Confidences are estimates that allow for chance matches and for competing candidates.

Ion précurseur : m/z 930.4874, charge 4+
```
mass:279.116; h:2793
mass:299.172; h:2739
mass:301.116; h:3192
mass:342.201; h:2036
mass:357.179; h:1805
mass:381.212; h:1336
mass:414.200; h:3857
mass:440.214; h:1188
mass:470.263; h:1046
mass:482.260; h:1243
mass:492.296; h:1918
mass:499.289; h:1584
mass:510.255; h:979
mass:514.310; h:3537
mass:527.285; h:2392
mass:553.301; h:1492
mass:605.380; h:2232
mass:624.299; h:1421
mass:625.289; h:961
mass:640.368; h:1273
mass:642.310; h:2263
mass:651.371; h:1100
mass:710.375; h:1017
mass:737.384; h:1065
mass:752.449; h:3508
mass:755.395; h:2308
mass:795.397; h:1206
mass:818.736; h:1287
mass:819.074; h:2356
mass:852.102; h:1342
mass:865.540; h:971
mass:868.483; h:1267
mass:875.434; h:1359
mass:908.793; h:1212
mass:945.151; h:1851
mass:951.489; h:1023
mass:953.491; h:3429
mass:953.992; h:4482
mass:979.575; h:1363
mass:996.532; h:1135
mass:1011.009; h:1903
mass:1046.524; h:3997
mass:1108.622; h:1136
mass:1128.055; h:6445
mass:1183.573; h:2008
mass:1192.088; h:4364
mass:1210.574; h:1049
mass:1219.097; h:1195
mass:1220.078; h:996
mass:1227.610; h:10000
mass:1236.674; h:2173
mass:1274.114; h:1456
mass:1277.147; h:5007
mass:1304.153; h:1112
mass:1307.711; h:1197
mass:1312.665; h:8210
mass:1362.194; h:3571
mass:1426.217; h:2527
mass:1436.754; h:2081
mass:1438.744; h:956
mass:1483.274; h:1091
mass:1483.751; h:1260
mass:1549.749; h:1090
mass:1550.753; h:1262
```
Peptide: LDIGQDLIQVAVAQYADTVRPEFYFNTHPNKR (fairly confident)
Modifications: none
Precursor mass error: +8.1 ppm
Bonds covered: 17 of 31
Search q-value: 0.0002
Marked peaks: 299.172 (IGQ internal) | 301.116 (GQD internal) | 342.201 (b3) | 357.179 (QDL internal) | 381.212 (b4-H2O) | 414.200 (DIGQ internal) | 470.263 (QDLI internal) | 499.289 (a5) | 510.255 (b5-NH3) | 514.310 (y4) | 527.285 (b5) | 624.299 (b6-H2O) | 625.289 (b6-NH3) | 642.310 (b6) | 651.371 (y5) | 737.384 (b7-H2O) | 755.395 (b7) | 818.736 (y20^3) | 819.074 (y20^3 iso1) | 868.483 (b8) | 875.434 (y22^3) | 953.491 (y15^2) | 953.992 (y15^2 iso1) | 996.532 (b9) | 1011.009 (y16^2) | 1046.524 (y17^2) | 1128.055 (y18^2) | 1183.573 (y19-NH3^2) | 1192.088 (y19^2) | 1219.097 (y20-NH3^2) | 1227.610 (y20^2) | 1277.147 (y21^2) | 1304.153 (y22-NH3^2) | 1312.665 (y22^2) | 1362.194 (y23^2) | 1426.217 (y24^2) | 1549.749 (y12) | 1550.753 (y12 iso1)

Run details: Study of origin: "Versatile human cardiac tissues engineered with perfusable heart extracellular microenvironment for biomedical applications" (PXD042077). The sample is from Sus scrofa domesticus. Sample conditions: material: decellularized heart extracellular matrix hydrogel. Proteins were digested with trypsin. The instrument in this experiment was Q Exactive HF; ions were fragmented by HCD.